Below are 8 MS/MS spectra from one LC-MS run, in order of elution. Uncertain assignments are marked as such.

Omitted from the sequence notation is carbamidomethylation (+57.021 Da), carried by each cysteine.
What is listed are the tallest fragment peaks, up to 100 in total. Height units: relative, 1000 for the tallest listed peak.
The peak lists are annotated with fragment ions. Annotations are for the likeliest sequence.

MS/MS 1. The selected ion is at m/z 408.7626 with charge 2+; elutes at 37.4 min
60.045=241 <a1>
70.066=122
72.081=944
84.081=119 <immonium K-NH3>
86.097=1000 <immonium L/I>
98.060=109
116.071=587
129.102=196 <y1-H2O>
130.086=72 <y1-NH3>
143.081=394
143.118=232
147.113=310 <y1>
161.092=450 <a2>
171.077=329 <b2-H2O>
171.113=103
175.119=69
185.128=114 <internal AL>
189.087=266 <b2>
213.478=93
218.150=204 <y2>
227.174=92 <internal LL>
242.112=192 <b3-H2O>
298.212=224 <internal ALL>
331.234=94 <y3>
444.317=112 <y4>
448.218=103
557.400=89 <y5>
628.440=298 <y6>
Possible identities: {"STALLLAK": "99%"}
Formula: C37H69N9O11; Matched intensity: 62%; Observed mass: 815.511 Da; Order taken from the database: S1-T2

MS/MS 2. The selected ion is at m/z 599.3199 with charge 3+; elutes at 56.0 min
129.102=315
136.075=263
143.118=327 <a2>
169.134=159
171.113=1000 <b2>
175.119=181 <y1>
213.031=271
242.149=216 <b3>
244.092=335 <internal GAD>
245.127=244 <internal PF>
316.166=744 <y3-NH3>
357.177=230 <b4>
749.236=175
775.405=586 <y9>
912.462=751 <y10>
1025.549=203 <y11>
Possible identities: {"LGADVPFALHGGTAVGTGR": "90%"}
Formula: C79H126N24O24; Matched intensity: 80%; Observed mass: 1794.938 Da; Order taken from the database: L1-G2, V5-A8, G11-G18

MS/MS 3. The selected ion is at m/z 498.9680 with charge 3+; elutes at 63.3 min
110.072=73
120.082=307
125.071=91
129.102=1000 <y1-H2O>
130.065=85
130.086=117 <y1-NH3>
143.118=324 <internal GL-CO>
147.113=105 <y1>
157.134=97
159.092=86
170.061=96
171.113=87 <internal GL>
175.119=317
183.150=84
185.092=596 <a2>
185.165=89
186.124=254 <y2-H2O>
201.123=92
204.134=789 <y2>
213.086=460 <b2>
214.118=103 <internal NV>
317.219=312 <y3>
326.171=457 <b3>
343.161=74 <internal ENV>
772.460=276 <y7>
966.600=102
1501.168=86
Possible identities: {"DPLVGLKENVIIGK": "90%"}
Formula: C68H119N17O20; Matched intensity: 76%; Observed mass: 1493.882 Da; Order taken from the database: D1-P2, V4-K7, E8-I11

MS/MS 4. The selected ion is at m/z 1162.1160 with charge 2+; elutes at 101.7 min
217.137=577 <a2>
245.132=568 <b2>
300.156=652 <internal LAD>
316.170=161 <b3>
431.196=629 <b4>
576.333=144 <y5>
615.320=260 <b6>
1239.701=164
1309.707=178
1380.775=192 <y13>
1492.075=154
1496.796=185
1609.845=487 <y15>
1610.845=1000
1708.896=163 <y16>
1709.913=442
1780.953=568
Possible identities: {"MLADLAVNDAATFTTLVETAKK": "90%"}
Formula: C102H171N25O34S; Matched intensity: 59%; Observed mass: 2322.217 Da; Order taken from the database: M1-L2, L5-A6, N8-D9, A10-V17, E18-K22

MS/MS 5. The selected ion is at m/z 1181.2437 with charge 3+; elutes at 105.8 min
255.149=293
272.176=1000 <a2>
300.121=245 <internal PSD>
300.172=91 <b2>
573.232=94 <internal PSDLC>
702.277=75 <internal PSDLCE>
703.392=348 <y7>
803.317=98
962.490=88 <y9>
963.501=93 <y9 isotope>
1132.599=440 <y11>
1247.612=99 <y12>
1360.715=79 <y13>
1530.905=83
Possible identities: {"WIPSDLCETPEGAREQLAQLDGICVPGGFGIR": "60%"}
Observed mass: 3540.709 Da

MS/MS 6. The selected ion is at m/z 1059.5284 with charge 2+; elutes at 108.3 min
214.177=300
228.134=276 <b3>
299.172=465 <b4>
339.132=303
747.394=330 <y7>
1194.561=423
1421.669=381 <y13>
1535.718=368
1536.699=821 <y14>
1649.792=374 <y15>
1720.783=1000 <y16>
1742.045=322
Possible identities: {"GLGAVAIDDLMEDAATAEISR": "90%"}
Formula: C88H148N24O34S; Matched intensity: 68%; Observed mass: 2117.042 Da; Order taken from the database: G1-G3, D9-A14, A15-R21

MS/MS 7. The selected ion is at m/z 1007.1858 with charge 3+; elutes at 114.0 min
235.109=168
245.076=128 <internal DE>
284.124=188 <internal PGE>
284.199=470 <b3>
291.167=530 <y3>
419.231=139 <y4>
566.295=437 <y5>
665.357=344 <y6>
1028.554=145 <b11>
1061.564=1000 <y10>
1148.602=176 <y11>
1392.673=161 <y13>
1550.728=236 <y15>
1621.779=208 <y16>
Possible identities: {"ALVAGADAVM(ox)LGSLLAGTDESPGEIVFQSGK": "90%"}
Formula: C131H215N33O46S; Matched intensity: 96%; Observed mass: 3018.536 Da; Order taken from the database: A1-V3, A4-L11, G12-L15, G17-T18, D19-E20, P22-I25, S29-K31

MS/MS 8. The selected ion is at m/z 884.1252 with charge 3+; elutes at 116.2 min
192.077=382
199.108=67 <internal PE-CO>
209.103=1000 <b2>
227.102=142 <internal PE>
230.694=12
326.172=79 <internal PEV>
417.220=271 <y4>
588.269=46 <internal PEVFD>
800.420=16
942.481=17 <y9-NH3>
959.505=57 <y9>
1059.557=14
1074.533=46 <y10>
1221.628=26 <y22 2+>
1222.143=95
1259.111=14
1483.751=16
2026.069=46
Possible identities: {"AHPEVFDVLLQVLDDGRLTDGQGR": "60%"}
Observed mass: 2649.354 Da

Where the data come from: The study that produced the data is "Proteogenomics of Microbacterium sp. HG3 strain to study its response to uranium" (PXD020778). In terms of species, the sample is from Microbacterium sp. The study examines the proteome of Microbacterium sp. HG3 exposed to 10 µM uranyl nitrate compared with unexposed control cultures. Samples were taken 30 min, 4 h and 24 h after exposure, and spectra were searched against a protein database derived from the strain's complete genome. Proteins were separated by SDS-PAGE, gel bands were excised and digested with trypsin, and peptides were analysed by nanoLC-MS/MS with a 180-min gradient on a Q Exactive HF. The sample: strain: HG3. The digest was prepared with trypsin. Acquired on Q Exactive HF.